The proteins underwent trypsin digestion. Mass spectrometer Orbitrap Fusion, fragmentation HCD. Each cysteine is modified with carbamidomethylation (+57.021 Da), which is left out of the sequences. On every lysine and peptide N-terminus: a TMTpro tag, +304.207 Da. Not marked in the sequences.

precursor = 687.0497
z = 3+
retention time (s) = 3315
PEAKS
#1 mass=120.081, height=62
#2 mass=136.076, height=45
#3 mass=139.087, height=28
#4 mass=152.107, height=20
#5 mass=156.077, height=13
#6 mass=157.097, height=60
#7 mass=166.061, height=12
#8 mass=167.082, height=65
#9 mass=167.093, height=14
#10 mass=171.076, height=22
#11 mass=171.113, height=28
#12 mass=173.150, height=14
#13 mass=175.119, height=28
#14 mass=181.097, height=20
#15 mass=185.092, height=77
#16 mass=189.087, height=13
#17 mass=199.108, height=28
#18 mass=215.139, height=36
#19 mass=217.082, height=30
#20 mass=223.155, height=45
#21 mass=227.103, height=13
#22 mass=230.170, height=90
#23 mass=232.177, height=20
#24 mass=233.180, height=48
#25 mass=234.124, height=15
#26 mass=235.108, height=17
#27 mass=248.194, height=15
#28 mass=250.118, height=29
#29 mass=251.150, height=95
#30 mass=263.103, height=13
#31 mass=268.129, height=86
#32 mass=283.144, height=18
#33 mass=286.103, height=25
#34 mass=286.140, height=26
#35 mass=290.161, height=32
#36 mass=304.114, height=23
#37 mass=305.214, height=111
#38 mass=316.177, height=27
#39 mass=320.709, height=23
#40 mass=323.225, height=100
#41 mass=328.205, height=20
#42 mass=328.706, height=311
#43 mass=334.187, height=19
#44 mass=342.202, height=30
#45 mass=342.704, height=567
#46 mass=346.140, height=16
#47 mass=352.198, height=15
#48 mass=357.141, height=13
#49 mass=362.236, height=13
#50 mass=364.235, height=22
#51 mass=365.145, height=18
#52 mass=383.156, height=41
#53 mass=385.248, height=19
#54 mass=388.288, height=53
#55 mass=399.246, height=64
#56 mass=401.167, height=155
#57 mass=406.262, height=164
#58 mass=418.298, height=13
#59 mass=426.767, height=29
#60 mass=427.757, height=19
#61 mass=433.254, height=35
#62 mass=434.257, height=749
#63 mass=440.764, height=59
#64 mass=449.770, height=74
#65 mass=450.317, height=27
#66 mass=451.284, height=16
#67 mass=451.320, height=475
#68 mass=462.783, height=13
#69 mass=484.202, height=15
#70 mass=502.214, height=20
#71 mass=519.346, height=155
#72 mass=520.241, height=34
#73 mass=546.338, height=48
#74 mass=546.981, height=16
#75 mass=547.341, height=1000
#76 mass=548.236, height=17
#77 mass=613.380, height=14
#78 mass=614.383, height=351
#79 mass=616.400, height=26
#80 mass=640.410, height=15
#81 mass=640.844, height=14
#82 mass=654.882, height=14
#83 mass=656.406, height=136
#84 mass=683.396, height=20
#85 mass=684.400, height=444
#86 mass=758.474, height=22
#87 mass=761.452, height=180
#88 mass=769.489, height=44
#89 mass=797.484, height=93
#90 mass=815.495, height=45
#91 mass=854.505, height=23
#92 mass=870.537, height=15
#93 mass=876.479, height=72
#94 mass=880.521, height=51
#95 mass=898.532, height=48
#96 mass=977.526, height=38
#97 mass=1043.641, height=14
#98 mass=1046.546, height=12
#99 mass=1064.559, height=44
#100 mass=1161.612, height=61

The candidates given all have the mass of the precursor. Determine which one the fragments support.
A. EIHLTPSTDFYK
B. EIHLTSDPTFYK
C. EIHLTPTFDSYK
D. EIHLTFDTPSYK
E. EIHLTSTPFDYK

Option: A; peptide: EIHLTPSTDFYK. Ion matches (b and y): 15 for A, 12 for B, 12 for C, 11 for D and 12 for E.

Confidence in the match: 99%
Peak identities: 451.320 (y1+), 614.383 (y2+), 761.452 (y3+), 876.479 (y4+), 977.526 (y5+), 1064.559 (y6+), 1161.612 (y7+), 434.257 (b1+), 547.341 (b2+), 684.400 (b3+), 342.704 (b3++), 797.484 (b4+), 399.246 (b4++), 898.532 (b5+), 449.770 (b5++), 1046.546 (y6-H2O+), 880.521 (b5-H2O+), 440.764 (b5-H2O++), 640.844 (b9-H2O++), 406.262 (a1+), 519.346 (a2+), 656.406 (a3+), 769.489 (a4+), 870.537 (a5+), 157.097 (PS-CO internal), 167.082 (PS-H2O internal), 171.076 (ST-H2O internal), 171.113 (TP-CO internal), 181.097 (TP-H2O internal), 185.092 (PS internal), 189.087 (ST internal), 199.108 (TP internal), 215.139 (LT internal), 217.082 (TD internal), 223.155 (IH-CO internal), 235.108 (DF-CO internal), 251.150 (IH internal), 263.103 (DF internal), 268.129 (TPS-H2O internal), 286.103 (STD-H2O internal), 286.140 (TPS internal), 304.114 (STD internal), 334.187 (HLT-H2O internal), 352.198 (HLT internal), 364.235 (IHL internal), 401.167 (PSTD internal), 548.236 (PSTDF internal), 120.081 (Imm-F), 136.076 (Imm-Y), 305.214 (intact tag)